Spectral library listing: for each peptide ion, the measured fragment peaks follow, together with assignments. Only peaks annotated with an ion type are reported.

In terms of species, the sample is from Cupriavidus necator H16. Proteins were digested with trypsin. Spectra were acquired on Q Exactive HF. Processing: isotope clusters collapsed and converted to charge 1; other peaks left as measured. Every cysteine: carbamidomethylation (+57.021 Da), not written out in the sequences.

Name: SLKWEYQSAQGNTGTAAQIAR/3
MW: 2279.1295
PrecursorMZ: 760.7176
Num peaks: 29
101.071 70 immonium Q
131.082 22 int SA-CO
136.076 81 immonium Y
159.077 28 int SA
159.092 30 immonium W
173.129 96 a2
175.119 50 y1
198.088 19 int QS-H2O
200.104 25 int AQ
201.123 23 b2
216.099 21 int QS
246.157 29 y2
273.118 14 int GNT
287.136 15 int QSA
292.129 18 int YQ
316.129 21 int WE
359.239 26 y3
487.299 30 y4
515.296 15 b4
558.331 58 y5
629.374 45 y6
644.341 12 b5
730.421 33 y7
787.445 100 y8
807.397 12 b6
888.490 38 y9
1002.533 23 y10
1042.523 22 y11-NH3
1059.543 50 y11
Assignment confidence: 99%

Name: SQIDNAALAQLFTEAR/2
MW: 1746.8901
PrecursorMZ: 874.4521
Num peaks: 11
120.081 25 immonium F
175.119 22 y1
216.098 100 b2
246.157 26 y2
541.220 14 b5-NH3
864.455 18 y7
935.491 28 y8
1048.571 37 y9
1119.613 39 y10
1419.714 25 y13
1532.807 14 y14
Assignment confidence: 99%

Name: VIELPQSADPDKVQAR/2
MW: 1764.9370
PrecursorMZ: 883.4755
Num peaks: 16
175.119 11 y1
185.165 87 a2
213.160 100 b2
226.118 22 int PQ
243.134 18 int IE
313.152 7 int PQS
342.202 91 b3
374.213 9 y3
473.283 6 y4
499.215 18 int PQSAD
601.377 13 y5
813.459 54 y7
928.479 9 y8
1086.552 13 y10
1311.666 91 y12
1424.747 9 y13
Assignment confidence: 99%